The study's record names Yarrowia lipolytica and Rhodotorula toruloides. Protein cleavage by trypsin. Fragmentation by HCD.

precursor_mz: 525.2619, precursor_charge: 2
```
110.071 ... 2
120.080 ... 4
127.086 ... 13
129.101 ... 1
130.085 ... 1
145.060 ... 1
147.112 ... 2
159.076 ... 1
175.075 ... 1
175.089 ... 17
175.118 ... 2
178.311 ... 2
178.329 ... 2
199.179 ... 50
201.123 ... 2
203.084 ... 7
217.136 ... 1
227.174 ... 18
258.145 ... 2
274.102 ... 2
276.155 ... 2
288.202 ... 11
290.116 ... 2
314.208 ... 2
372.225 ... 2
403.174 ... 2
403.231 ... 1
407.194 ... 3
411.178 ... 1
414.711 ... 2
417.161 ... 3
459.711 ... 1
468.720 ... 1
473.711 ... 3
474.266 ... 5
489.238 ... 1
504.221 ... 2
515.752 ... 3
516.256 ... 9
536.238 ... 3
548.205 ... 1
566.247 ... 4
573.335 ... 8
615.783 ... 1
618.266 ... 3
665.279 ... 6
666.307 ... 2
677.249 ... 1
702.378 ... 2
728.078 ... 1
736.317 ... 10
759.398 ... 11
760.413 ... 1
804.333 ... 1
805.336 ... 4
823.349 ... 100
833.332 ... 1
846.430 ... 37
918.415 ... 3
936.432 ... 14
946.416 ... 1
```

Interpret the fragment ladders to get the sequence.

Precursor neutral mass is 1048.509 Da (m/z 525.2619, charge state 2+).

Start at 19.018 (water plus a proton) and follow the y series from the C-terminus:
y1 147.112: +128.094 = K
y2 276.155: +129.043 = E
y3 407.194: +131.039 = M
y4 536.238: +129.044 = E
y5 665.279: +129.041 = E
y6 736.317: +71.038 = A
y7 823.349: +87.032 = S
y8 936.432: +113.083 = L/I
Delta mass, final y ion to intact peptide (MH+): 113.08 = L/I

b ions, from the N-terminus, starting at a proton (1.007):
b2 227.174: +226.167 = possibly L/I + L/I
b3 314.208: +87.034 = S

Match: LLSAEEMEK, calculated mass 1048.511 Da. Caveat: nothing in these steps tells L from I.

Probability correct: 99%
Ion assignments: 147.112 [y1]; 276.155 [y2]; 407.194 [y3]; 536.238 [y4]; 665.279 [y5]; 736.317 [y6]; 823.349 [y7]; 936.432 [y8]; 468.720 [y8²⁺]; 227.174 [b2]; 314.208 [b3]; 129.101 [y1-H2O]; 130.085 [y1-NH3]; 258.145 [y2-H2O]; 805.336 [y7-H2O]; 403.174 [y7-H2O²⁺]; 918.415 [y8-H2O]; 459.711 [y8-H2O²⁺]; 199.179 [a2]; 516.256 [precursor-H2O²⁺]; 159.076 [internal SA]; 201.123 [internal LS]; 417.161 [internal SAEE]
Another precursor seems to contribute: AMSGEVADLR [z=2] - 175.118 [y1]; 203.084 [b2]; 288.202 [y2]; 290.116 [b3]; 403.231 [y3]; 474.266 [y4]; 573.335 [y5]; 702.378 [y6]; 759.398 [y7]; 846.430 [y8]